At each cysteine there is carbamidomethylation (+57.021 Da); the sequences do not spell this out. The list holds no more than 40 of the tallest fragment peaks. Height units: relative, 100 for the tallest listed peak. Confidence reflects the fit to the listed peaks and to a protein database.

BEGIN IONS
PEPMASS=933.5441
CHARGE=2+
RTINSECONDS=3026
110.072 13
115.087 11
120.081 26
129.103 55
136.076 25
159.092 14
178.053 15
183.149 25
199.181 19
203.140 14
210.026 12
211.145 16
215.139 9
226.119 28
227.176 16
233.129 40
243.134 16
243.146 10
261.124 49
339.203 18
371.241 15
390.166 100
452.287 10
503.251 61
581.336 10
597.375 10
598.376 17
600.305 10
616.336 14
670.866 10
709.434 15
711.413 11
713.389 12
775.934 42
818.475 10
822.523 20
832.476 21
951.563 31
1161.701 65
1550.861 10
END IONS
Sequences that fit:
#1 KNKPQLLEPLPYELIA, 0.99
Mods: none
Calculated monoisotopic mass: 1865.0662 Da
Mass error: +4.0 ppm
Explained intensity: 59%
Bonds covered: 10 of 15
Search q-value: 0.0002
Precursor neutral mass: 1865.074 Da
Residues whose order the peaks leave open: K1-N2, P4-L6, P11-Y12, I15-A16
Annotation:
136.076 imm(Y)
203.140 y2
226.119 b2-NH3
243.146 b2
339.203 int(PQL)
371.241 b3
390.166 int(PYE)
452.287 int(PQLL)
503.251 int(LPYE)
600.305 int(PLPYE)
616.336 int(PYELI)
709.434 b6
711.413 b12²⁺
713.389 int(PLPYEL)
775.934 b13²⁺
818.475 y7
822.523 b7
832.476 b14²⁺
951.563 b8
1161.701 b10
1550.861 b13

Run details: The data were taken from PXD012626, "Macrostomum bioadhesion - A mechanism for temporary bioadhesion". The sample comes from Macrostomum lignano. Sample conditions: strain: DV1; material: tail tissue; extract: deglycosylated. The protease here was Lys-N. Spectra were acquired by HCD fragmentation; the instrument was Q Exactive.